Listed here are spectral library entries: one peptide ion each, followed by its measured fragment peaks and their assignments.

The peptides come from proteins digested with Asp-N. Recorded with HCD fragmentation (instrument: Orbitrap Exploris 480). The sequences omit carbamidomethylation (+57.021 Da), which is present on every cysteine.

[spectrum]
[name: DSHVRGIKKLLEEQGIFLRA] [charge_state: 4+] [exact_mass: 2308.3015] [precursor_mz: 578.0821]
Ion m/z	RelativeIntensity	annotation
506.310	999	y4
676.415	771	y6
845.969	269	b15^2
359.241	248	y3
120.081	230	Imm-F
619.393	223	y5
143.119	166
574.077	158
804.470	156	y7
765.403	136	b7
487.284	134
459.606	125	b12^3
893.493	120	b8
545.568	119
720.350	112
753.925	111
688.906	108	b12^2
539.635	105
788.450	103	y7-NH3 M+1
466.275	103
787.445	101	y7-NH3
567.843	100	b10^2
129.102	100
2230.675	98
246.156	97	y2
333.663	95
508.632	94
237.576	91
703.429	90
253.658	87	y4^2
416.926	86
129.067	86
1250.399	85
1795.961	84
502.623	82	b13^3
195.480	81
356.844	78
435.268	77
ID confidence: near certain